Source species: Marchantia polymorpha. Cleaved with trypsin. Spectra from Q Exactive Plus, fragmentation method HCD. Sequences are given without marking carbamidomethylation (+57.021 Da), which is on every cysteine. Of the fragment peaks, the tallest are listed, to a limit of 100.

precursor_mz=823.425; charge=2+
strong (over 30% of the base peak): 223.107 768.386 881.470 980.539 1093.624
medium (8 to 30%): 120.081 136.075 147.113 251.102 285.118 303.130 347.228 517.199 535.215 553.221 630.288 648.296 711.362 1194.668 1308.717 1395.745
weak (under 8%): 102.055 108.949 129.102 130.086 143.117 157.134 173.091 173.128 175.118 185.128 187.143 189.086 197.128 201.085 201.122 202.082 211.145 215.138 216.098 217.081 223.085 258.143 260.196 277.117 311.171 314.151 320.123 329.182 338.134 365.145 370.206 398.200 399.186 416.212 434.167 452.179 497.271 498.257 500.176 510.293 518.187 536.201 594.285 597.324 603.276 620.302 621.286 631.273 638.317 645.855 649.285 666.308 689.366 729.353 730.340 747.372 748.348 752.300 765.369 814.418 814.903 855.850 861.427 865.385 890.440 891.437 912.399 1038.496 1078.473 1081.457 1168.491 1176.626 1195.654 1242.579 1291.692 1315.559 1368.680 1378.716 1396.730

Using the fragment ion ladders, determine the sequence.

The precursor at m/z 823.425, charge 2+, has a neutral mass of 1644.835 Da.

We read the y series from the C-terminus, starting from water plus a proton (19.018):
y1 147.113: +128.095 = K
y2 260.196: +113.083 = L/I
y3 347.228: +87.032 = S
y4 510.293: +163.065 = Y
y5 597.324: +87.031 = S
y6 711.362: +114.038 = N
y7 768.386: +57.024 = G
y8 881.470: +113.084 = L/I
y9 980.539: +99.069 = V
y10 1093.624: +113.085 = L/I
y11 1194.668: +101.044 = T
y12 1308.717: +114.049 = N
y13 1395.745: +87.028 = S
Mass difference, last y ion to MH+: 250.10 = a gap consistent with S + Y

b ladder from the N-terminus, baseline proton = 1.007:
b2 251.102: +250.095 = a gap consistent with S + Y
b3 338.134: +87.032 = S
b4 452.179: +114.045 = N
b5 553.221: +101.042 = T
b6 666.308: +113.087 = L/I
b7 765.369: +99.061 = V

What the steps support is {250.095}SNTLVLGNSYSLK; they leave the rest open. Each L may be isoleucine.

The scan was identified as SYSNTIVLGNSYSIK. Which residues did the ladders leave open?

SY weighs 250.095, for the gap of 250.095.
Calculated mass 1644.836 Da; observed 1644.835 Da.

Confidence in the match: 0.99
Fragment annotation: y1 147.113, y2 260.196, y3 347.228, y4 510.293, y5 597.324, y6 711.362, y7 768.386, y8 881.470, y9 980.539, y10 1093.624, y11 1194.668, y12 1308.717, y13 1395.745, b2 251.102, b3 338.134, b4 452.179, b5 553.221, b6 666.308, b7 765.369, y1-H2O 129.102, y1-NH3 130.086, y12-NH3 1291.692, y12-H2O++ 645.855, y13-NH3 1378.716, y13-H2O++ 689.366, b3-H2O 320.123, b4-H2O 434.167, b5-H2O 535.215, b5-NH3 536.201, b6-H2O 648.296, b6-NH3 649.285, b7-H2O 747.372, b7-NH3 748.348, b8-NH3 861.427, a2 223.107, a6 638.317, precursor-H2O++ 814.418, precursor-NH3++ 814.903, internal-SI-CO 173.128, internal-TI-CO 187.143, internal-TI-H2O 197.128, internal-SI 201.122, internal-SN 202.082, internal-TI 215.138, internal-NT 216.098, internal-SNT-H2O 285.118, internal-SNT 303.130, internal-NTI-H2O 311.171, internal-NTI 329.182, internal-YSN 365.145, internal-SNTI 416.212, Imm-Y 136.075